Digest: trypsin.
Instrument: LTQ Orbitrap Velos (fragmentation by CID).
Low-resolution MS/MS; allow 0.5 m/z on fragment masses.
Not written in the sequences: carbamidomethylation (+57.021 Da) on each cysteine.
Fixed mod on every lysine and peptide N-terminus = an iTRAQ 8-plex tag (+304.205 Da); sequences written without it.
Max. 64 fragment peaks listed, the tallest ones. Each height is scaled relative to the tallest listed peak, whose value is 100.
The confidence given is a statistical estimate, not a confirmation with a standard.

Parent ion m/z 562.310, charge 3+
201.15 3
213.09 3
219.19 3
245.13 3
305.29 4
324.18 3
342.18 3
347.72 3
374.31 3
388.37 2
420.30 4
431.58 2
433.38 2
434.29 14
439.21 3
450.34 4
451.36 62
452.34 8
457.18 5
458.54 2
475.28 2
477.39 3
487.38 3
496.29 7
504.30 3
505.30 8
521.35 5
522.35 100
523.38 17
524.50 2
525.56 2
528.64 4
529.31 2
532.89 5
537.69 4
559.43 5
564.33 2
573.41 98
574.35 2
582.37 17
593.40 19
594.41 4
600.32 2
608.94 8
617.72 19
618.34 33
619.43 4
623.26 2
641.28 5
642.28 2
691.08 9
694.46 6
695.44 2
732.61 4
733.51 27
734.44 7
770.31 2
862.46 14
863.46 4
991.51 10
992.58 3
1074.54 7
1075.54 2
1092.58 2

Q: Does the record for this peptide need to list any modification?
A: No, none.

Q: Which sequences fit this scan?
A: EALDEETAAK (99%)

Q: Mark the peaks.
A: 451.36 y1, 522.35 y2, 593.40 y3, 694.46 y4, 347.72 y4++, 434.29 b1, 733.51 b4, 862.46 b5, 991.51 b6, 496.29 b6++, 1092.58 b7, 433.38 y1-H2O, 1074.54 b7-H2O, 573.41 b8-H2O++, 452.34 y1 isotope, 523.38 y2 isotope, 594.41 y3 isotope, 695.44 y4 isotope, 734.44 b4 isotope, 863.46 b5 isotope, 992.58 b6 isotope, 1075.54 b7-H2O isotope

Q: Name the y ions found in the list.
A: y1, y2, y3 and y4.